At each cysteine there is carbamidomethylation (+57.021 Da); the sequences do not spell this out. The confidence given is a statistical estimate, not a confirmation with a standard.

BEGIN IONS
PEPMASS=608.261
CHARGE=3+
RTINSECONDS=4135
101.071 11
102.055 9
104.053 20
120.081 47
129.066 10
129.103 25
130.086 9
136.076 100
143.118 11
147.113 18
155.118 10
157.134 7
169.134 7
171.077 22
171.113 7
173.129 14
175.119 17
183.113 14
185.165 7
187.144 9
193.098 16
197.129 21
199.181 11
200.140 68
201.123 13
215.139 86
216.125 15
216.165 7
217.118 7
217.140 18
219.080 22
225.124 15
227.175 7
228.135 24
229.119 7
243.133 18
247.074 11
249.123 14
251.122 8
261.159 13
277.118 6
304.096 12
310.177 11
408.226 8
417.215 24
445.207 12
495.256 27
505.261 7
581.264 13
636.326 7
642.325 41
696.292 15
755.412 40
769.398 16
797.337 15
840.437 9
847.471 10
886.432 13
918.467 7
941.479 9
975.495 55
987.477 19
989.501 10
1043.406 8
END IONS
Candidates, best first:
1. DMGVYTLDMTDENYR | 0.99
Matched intensity: 21% | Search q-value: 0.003 | From protein: Cell adhesion molecule CEACAM1 (Ceacam1, P31809) | Residues: 116-130 | Organism: Mus musculus | Observed mass: 1821.761 Da
Assigned peaks:
175.119 → y1
581.264 → y4
696.292 → y5
797.337 → y6
1043.406 → y8
247.074 → b2
304.096 → b3
219.080 → a2
102.055 → imm E
104.053 → imm M
136.076 → imm Y

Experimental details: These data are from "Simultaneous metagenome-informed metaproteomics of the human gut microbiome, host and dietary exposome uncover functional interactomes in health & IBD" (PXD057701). The study covers Homo sapiens and Mus musculus. The enzyme used for digestion was trypsin. The spectra were recorded with HCD fragmentation.